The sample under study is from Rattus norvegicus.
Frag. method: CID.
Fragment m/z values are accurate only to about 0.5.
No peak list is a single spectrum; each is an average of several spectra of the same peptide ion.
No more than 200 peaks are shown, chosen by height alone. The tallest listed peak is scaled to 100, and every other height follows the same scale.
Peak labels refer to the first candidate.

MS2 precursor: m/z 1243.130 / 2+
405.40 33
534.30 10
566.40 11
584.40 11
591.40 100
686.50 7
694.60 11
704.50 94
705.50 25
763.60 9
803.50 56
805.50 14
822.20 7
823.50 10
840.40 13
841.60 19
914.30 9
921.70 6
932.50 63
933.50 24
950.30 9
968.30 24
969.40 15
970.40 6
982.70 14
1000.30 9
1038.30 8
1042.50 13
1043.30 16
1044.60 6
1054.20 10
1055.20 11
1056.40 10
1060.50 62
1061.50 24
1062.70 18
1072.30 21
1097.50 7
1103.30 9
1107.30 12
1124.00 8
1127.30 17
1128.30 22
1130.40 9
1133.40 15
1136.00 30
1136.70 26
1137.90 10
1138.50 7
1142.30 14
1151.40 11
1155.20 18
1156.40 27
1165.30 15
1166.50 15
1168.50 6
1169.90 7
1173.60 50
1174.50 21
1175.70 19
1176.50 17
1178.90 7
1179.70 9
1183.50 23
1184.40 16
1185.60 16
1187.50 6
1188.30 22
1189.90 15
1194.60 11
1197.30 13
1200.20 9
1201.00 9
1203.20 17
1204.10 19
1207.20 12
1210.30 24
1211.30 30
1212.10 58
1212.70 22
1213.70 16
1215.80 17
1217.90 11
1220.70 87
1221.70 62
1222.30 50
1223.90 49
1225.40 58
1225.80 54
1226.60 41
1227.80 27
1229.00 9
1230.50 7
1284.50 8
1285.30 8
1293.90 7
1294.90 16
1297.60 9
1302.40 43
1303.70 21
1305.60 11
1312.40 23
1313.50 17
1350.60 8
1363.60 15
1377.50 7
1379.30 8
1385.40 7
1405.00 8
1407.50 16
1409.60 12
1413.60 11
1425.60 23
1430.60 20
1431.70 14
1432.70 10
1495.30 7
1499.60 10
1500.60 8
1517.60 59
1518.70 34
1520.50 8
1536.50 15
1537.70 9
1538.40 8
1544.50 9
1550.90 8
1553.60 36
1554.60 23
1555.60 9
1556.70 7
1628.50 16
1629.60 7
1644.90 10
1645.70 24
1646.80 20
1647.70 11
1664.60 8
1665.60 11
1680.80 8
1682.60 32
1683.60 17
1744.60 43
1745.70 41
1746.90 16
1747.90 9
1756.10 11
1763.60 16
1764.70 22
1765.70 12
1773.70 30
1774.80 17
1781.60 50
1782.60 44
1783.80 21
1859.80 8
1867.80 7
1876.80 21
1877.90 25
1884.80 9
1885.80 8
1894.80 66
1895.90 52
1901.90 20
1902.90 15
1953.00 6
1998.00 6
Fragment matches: 405.40 y3 +TER, 534.30 y4 +E, 591.40 y5 +G, 704.50 y6 +L, 803.50 y7 +V, 932.50 y8 +E, 1060.50 y9 +Q, 1173.60 y10 +L, 1302.40 y11 +E, 1430.60 y12 +Q, 1517.60 y13 +S, 1645.70 y14 +Q, 1773.70 y15 +Q, 1901.90 y16 +Q, 1072.30 y18++ +QL, 584.40 b5, 840.40 b7 +QQ, 968.30 b8 +Q, 1183.50 b10 +SQ, 1425.60 b12 +EL, 1553.60 b13 +Q, 1682.60 b14 +E, 1894.80 b16 +VL, 686.50 y6-H2O, 1042.50 y9-H2O, 1998.00 y17-NH3, 566.40 b5-H2O, 823.50 b7-NH3 or y14++, 705.50 y6 isotope, 933.50 y8 isotope, 969.40 b8 isotope, 1061.50 y9 isotope, 1174.50 y10 isotope, 1184.40 b10 isotope, 1431.70 y12 isotope, 1518.70 y13 isotope, 1554.60 b13 isotope, 1646.80 y14 isotope, 1683.60 b14 isotope, 1774.80 y15 isotope, 1895.90 b16 isotope, 1902.90 y16 isotope
First choice: TLQQLQQQSQELQEVLGETER
Confidence in the match: confident
Modifications: none | Formula: C103H173N31O40 | Theoretical neutral mass: 2484.2456 Da | Cleavages seen: 15 of 20